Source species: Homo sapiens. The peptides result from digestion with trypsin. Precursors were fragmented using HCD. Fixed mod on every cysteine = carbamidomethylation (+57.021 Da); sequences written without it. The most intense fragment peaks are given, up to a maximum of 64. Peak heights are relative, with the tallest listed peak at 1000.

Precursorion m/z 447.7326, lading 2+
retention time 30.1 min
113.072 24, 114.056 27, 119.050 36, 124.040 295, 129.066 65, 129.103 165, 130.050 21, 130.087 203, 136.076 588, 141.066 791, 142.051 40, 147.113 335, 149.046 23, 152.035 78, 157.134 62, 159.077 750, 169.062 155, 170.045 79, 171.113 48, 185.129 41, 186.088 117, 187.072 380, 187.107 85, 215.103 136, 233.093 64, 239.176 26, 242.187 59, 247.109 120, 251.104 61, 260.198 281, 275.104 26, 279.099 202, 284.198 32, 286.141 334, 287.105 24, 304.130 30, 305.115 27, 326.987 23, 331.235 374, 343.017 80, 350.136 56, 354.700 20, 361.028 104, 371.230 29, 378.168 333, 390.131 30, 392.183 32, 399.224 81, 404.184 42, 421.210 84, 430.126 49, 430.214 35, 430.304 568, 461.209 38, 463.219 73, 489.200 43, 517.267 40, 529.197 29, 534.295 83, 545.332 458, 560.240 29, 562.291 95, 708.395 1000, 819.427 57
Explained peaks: y1 = 147.11 | y2 = 260.20 | y3 = 331.24 | y4 = 430.30 | y5 = 545.33 | y6 = 708.40 | y6 2+ = 354.70 | b2 = 187.07 | b3 = 350.14 | y1-H2O = 129.10 | y1-NH3 = 130.09 | y2-H2O = 242.19 | y7-H2O = 819.43 | b2-H2O = 169.06 | b2-NH3 = 170.05 | a2 = 159.08 | internal-AI-CO = 157.13 | internal-VA = 171.11 | internal-AI = 185.13 | internal-DV-CO = 187.11 | internal-DV = 215.10 | internal-YD-CO = 251.10 | internal-YD = 279.10 | internal-VAI = 284.20 | internal-DVA = 286.14 | internal-YDV = 378.17 | internal-DVAI = 399.22 | Imm-Y = 136.08
Proposed sequence: GQ(+0.98)YDVAIK
How sure: 0.99
Elemental formula: C40H63N9O14
Calculated monoisotopic mass: 893.4494 Da
Precursor error: +1.3 ppm
Explained intensity: 71%
From protein: Tyrosine-protein kinase BTK (BTK, Q06187)
Location: 423-430
Species: Homo sapiens
Precursor neutral mass: 893.451 Da
Residues whose order the peaks leave open: G1-Q2